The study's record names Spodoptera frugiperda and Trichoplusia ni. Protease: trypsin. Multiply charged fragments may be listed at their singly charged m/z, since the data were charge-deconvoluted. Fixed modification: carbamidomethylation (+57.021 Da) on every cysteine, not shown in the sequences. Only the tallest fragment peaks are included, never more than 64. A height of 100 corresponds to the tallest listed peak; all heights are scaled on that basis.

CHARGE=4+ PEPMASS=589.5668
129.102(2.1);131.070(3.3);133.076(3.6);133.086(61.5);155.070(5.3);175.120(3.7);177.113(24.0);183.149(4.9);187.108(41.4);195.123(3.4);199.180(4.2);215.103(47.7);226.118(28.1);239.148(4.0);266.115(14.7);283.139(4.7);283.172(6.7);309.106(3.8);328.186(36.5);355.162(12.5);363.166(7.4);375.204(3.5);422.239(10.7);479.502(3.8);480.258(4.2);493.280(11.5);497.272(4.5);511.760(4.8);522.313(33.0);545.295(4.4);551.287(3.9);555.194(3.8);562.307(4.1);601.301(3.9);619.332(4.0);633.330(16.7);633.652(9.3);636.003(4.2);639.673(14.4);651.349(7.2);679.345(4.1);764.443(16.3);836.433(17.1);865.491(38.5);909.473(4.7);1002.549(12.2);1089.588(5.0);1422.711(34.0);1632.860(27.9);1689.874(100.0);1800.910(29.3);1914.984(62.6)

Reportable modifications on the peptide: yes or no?
No, none.

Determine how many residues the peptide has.
Residue count: 21.

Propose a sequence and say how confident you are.
DVILPQGPLADFSHTIEPHLR
Est. probability: 0.99

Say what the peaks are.
1689.874 y15, 1914.984 y17, 215.103 b2, 187.108 a2, 865.491 y7, 328.186 b3, 1422.711 y12, 522.313 y4, 1800.910 y16-NH3, 226.118 int. PQ, 1632.860 y14, 836.433 y15-H2O 2+, 764.443 y6, 1002.549 y8, 493.280 int. PQGPL, 1089.588 y9, 283.139 int. PQG, 909.473 y16 2+, 545.295 y9 2+, 175.120 y1

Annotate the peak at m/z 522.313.
m/z 522.313 = y4; the last 4 residues (PHLR), charge 1+.

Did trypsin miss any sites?
There are none.